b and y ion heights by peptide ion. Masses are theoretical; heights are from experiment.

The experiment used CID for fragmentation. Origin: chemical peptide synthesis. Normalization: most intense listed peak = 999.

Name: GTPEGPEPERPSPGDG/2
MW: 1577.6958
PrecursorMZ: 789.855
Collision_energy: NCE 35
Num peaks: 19
345.140 60 y4
385.172 10 b4
442.193 20 b5
529.225 70 y6
569.262 20 y11++
597.773 60 y12++
668.289 30 b7
685.326 80 y7
694.826 30 b14++
710.821 999 y14++
752.339 140 b15++
761.344 20 y15++
894.384 30 b9
911.422 190 y9
1050.485 70 b10
1137.517 90 y11
1194.539 110 y12
1234.570 60 b12
1420.634 10 y14

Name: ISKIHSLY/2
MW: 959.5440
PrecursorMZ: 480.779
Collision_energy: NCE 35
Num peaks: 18
182.081 370 y1
201.123 350 b2
290.184 50 b5++
295.165 250 y2
329.218 90 b3
333.700 150 b6++
380.721 919 y6++
382.197 190 y3
390.242 999 b7++
424.237 669 y7++
442.302 180 b4
519.256 240 y4
579.361 719 b5
632.340 220 y5
666.393 509 b6
760.435 500 y6
779.477 350 b7
847.467 919 y7

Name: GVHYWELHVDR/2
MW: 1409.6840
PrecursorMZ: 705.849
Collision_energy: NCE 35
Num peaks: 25
290.146 40 y2
294.156 180 b3
322.153 20 b5++
386.674 20 b6++
389.214 60 y3
443.216 10 b7++
457.219 150 b4
477.743 20 y7++
511.746 30 b8++
526.273 250 y4
559.275 110 y8++
618.793 60 b10++
627.804 999 y9++
639.357 240 y5
643.299 130 b5
677.339 200 y10++
768.400 260 y6
772.341 130 b6
885.425 140 b7
954.479 689 y7
1022.484 90 b8
1117.542 470 y8
1121.553 80 b9
1236.580 130 b10
1254.601 30 y9

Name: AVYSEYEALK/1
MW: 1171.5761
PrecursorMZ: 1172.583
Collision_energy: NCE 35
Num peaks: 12
334.176 10 b3
460.277 130 y4
550.251 70 b5
623.340 450 y5
713.314 120 b6
752.383 140 y6
839.415 290 y7
842.357 430 b7
913.394 999 b8
1002.478 480 y8
1026.478 470 b9
1101.546 30 y9

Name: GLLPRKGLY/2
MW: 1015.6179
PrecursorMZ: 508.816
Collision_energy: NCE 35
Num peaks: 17
171.113 60 b2
182.081 40 y1
284.197 50 b3
295.165 10 y2
333.227 50 b6++
352.187 10 y3
367.221 400 y6++
418.279 50 b8++
423.763 549 y7++
480.282 170 y4
537.351 20 b5
636.383 30 y5
665.446 120 b6
722.467 30 b7
733.436 999 y6
835.551 40 b8
846.520 130 y7

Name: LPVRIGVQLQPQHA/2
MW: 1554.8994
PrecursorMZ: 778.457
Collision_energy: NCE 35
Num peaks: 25
227.114 60 y2
355.172 10 y3
452.225 360 y4
466.314 40 b4
552.848 20 b10++
579.398 40 b5
580.284 30 y5
623.854 80 y11++
636.419 20 b6
665.404 50 b12++
673.389 70 y12++
693.368 50 y6
721.915 120 y13++
733.933 549 b13++
735.488 200 b7
821.426 20 y7
863.546 90 b8
920.495 10 y8
976.630 160 b9
977.516 140 y9
1090.600 40 y10
1104.689 999 b10
1201.742 10 b11
1246.702 10 y11
1329.800 230 b12

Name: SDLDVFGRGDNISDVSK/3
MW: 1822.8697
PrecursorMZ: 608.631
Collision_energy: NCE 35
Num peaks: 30
203.066 60 b2
316.150 70 b3
333.213 20 y3
381.703 10 y7++
431.177 120 b4
445.722 50 b8++
448.240 20 y4
474.233 10 b9++
530.246 310 b5
531.746 130 b10++
535.272 240 y5
545.778 60 y10++
574.289 609 y11++
588.768 130 b11++
645.310 180 b12++
647.823 799 y12++
648.356 979 y6
677.314 100 b6
688.826 40 b13++
697.357 320 y13++
734.336 20 b7
746.339 70 b14++
754.871 999 y14++
762.399 60 y7
795.873 20 b15++
811.413 999 y15++
839.389 20 b16++
868.926 50 y16++
934.448 40 y9
1176.528 10 b11

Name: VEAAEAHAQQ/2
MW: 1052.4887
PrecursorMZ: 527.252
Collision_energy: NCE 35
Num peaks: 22
229.118 400 b2
275.135 30 y2
300.155 120 b3
342.159 20 y6++
346.172 50 y3
354.669 20 b7++
371.193 90 b4
390.188 20 b8++
413.196 110 y8++
454.217 210 b9++
477.717 260 y9++
483.231 270 y4
500.235 110 b5
554.268 200 y5
571.272 40 b6
683.311 250 y6
708.331 100 b7
754.348 320 y7
779.368 80 b8
825.385 999 y8
907.427 629 b9
954.428 40 y9

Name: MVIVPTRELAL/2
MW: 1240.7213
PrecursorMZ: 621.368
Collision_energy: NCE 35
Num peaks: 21
203.139 100 y2
231.116 120 b2
316.223 10 y3
344.200 310 b3
400.237 50 y7++
443.269 360 b4
449.771 50 y8++
463.760 20 b8++
506.314 230 y9++
520.302 120 b9++
540.321 30 b5
555.848 809 y10++
601.367 30 y5
702.414 10 y6
797.470 20 b7
799.467 999 y7
898.536 210 y8
926.513 30 b8
1011.620 200 y9
1039.597 160 b9
1110.688 60 y10

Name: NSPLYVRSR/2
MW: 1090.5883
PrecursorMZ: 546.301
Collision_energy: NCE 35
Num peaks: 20
175.119 40 y1
202.082 30 b2
262.151 50 y2
299.135 40 b3
340.696 40 y5++
397.238 10 y6++
412.219 20 b4
415.730 50 b7++
418.252 50 y3
445.764 999 y7++
459.246 30 b8++
489.280 220 y8++
517.320 110 y4
575.282 20 b5
674.351 10 b6
680.384 100 y5
793.468 30 y6
830.452 70 b7
890.521 120 y7
917.484 70 b8

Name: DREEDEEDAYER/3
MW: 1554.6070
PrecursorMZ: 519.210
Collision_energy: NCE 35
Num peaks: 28
175.119 40 y1
234.116 10 y3++
269.635 40 y4++
272.135 20 b2
304.162 220 y2
323.127 20 b5++
327.148 120 y5++
387.649 190 b6++
391.669 80 y6++
401.178 30 b3
452.170 420 b7++
456.191 30 y7++
467.225 759 y3
509.683 999 b8++
513.704 120 y8++
530.221 70 b4
538.262 240 y4
545.202 949 b9++
626.734 180 b10++
642.747 20 y10++
645.247 80 b5
653.289 430 y5
691.255 80 b11++
774.290 160 b6
782.332 90 y6
903.333 80 b7
1018.360 30 b8
1089.397 30 b9

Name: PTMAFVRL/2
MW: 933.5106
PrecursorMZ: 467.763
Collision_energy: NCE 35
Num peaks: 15
199.108 280 b2
288.203 90 y2
330.148 90 b3
368.712 20 y6++
387.271 170 y3
401.185 170 b4
402.215 460 b7++
419.236 10 y7++
534.340 460 y4
548.254 50 b5
605.377 599 y5
647.322 30 b6
736.417 999 y6
803.423 40 b7
837.465 260 y7